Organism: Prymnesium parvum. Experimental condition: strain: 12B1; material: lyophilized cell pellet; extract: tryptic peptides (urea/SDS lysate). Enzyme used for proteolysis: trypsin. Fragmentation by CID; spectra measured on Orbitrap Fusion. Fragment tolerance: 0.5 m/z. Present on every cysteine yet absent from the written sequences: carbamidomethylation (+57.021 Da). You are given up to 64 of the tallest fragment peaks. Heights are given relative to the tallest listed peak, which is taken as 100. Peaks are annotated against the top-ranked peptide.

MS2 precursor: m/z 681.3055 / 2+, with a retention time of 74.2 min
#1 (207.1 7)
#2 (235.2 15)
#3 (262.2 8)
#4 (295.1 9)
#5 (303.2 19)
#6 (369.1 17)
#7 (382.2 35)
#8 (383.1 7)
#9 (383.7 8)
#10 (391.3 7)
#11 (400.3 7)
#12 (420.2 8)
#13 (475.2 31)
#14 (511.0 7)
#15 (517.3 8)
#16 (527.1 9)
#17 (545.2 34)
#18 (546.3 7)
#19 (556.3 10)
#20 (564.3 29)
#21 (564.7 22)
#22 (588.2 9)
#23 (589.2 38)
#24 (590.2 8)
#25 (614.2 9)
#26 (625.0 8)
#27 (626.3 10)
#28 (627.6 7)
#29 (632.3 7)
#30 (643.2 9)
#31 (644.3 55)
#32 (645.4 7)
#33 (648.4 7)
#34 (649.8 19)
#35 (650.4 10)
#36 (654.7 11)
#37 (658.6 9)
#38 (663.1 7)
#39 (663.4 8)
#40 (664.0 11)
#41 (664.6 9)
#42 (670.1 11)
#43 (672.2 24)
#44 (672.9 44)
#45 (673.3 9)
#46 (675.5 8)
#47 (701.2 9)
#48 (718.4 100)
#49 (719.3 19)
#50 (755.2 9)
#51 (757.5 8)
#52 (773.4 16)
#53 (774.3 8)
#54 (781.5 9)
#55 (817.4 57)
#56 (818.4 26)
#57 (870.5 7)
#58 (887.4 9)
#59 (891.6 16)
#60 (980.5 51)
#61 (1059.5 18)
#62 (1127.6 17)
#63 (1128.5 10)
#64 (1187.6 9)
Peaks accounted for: {"303.2": "y2 +QR", "475.2": "y4 +GD", "589.2": "y5 +N", "295.1": "y5++", "718.4": "y6 +E", "817.4": "y7 +V", "980.5": "y8 +Y", "1127.6": "y9 +F", "564.3": "y9++", "235.2": "b2 +SF", "382.2": "b3 +F", "545.2": "b4 +Y", "644.3": "b5 +V", "773.4": "b6 +E", "887.4": "b7 +N", "1059.5": "b9 +GD", "1187.6": "b10 +Q", "626.3": "b5-H2O", "870.5": "b7-NH3", "207.1": "a2", "517.3": "a4", "672.2": "precursor-H2O++", "383.1": "b3 M+1", "546.3": "b4 M+1", "590.2": "y5 M+1", "645.4": "b5 M+1", "719.3": "y6 M+1", "774.3": "b6 M+1", "818.4": "y7 M+1", "1128.5": "y9 M+1"}
Proposed sequence: SFFYVENGDQR - 0.99
PTMs: none; Monoisotopic mass: 1360.6048 Da; Mass error: -6.1 ppm; Cleavages seen: 8 of 10; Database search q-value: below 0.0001; Protein: Rho-GAP domain-containing protein (AB1Y20_014206, A0AB34IFJ1); Residues: 8-18; Taxon: Prymnesium parvum; Residues whose order the peaks leave open: S1-F2, G8-D9